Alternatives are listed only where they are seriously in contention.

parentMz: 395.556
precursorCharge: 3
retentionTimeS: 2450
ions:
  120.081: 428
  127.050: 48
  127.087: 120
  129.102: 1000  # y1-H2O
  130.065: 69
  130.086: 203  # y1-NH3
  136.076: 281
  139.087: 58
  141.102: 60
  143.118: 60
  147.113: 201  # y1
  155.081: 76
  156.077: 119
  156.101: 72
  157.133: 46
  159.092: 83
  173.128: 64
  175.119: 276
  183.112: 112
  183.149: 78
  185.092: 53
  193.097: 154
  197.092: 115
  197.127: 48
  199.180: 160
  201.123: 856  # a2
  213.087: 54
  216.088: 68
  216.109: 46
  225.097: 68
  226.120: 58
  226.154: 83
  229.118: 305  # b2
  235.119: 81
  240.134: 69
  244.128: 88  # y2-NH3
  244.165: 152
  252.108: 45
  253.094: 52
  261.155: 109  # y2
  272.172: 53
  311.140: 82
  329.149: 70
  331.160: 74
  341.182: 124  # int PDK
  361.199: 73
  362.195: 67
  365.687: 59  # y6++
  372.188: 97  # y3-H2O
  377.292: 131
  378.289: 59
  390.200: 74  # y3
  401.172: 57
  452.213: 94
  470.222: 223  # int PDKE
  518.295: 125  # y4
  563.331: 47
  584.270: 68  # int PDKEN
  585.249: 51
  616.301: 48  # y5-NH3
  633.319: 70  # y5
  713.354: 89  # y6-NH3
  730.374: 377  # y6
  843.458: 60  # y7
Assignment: IDIIPDKENK [almost certain, 99%]
Formula: C52H89N13O18
Explained intensity: 50%
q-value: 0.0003

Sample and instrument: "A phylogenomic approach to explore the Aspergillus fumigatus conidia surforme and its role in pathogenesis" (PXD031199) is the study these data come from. The sample: material: conidial surface peptides (trypsin shaving); medium: potato dextrose agar. The peptides result from digestion with trypsin. For these measurements the instrument was Q Exactive HF.